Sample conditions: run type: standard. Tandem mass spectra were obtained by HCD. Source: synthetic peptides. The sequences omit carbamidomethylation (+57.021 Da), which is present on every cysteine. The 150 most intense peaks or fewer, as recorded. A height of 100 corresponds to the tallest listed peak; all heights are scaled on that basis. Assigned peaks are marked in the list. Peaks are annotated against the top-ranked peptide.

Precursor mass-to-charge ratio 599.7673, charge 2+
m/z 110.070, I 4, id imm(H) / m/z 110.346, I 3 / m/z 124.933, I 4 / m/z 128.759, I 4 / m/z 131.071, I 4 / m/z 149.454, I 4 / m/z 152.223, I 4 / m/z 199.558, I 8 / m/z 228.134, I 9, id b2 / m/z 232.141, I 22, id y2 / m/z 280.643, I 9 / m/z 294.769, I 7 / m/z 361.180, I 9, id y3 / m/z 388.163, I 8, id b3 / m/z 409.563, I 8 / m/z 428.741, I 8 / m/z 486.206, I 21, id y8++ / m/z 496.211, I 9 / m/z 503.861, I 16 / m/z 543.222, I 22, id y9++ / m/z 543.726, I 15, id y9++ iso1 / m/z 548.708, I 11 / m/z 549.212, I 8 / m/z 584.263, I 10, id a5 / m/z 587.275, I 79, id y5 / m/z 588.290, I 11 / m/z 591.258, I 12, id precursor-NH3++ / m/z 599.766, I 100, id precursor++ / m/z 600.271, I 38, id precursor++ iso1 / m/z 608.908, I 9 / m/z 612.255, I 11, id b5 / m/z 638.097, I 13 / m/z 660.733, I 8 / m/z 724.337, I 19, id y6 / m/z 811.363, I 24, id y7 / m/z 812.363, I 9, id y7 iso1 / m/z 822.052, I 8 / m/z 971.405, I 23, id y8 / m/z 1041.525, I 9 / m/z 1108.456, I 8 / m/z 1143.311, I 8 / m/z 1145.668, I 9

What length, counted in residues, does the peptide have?
Its length is 10 residues.

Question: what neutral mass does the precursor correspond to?
Result 1197.520 Da; calc: (m/z − 1.00728) × 2.

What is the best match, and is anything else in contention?
LNCSHPEEGR
Conf.: 99%

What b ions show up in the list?
b2, b3 and b5.